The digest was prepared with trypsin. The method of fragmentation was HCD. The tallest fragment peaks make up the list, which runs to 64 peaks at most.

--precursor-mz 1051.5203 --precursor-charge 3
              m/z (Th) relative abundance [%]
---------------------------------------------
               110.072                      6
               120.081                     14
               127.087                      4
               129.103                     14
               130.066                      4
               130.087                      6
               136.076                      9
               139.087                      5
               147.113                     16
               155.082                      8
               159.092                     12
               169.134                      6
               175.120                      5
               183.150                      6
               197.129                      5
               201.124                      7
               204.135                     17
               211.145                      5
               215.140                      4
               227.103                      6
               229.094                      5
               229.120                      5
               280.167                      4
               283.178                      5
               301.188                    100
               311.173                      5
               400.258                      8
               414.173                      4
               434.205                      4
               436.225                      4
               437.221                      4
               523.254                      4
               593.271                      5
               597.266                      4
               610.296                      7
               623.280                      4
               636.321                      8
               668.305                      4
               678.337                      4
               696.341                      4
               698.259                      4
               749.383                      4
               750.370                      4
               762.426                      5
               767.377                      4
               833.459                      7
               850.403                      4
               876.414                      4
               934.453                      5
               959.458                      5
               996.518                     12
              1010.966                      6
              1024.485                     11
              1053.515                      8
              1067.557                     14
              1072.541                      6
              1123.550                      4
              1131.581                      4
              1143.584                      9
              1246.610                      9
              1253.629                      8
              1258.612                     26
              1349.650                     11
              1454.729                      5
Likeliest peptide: GPLENLADHIADPVNNNTWAFTTNFVPGK
ID confidence: 90%
PTMs: none
Formula: C142H210N38O44
Calculated mass: 3151.5363 Da
Precursor mass error: +0.9 ppm
Intensity explained: 49%
From protein: Chlorophyll a-b binding protein, chloroplastic (LOC123164159, A0A3B6TNX6)
Location: 238-266
Observed mass: 3151.539 Da
Order not shown by the fragments: G1-P2, L3-A11, P13-F25
Marked peaks: 147.113 [y1+] | 204.135 [y2+] | 301.188 [y3+] | 400.258 [y4+] | 155.082 [b2+] | 1131.581 [b11+] | 1246.610 [b12+] | 129.103 [y1-H2O+] | 130.087 [y1-NH3+] | 283.178 [y3-H2O+] | 934.453 [b18-H2O++] | 127.087 [a2+] | 169.134 [internal PV-CO] | 183.150 [internal PL-CO] | 197.129 [internal PV] | 211.145 [internal PL] | 229.094 [internal NN] | 311.173 [internal PVN] | 110.072 [immonium H] | 120.081 [immonium F] | 159.092 [immonium W]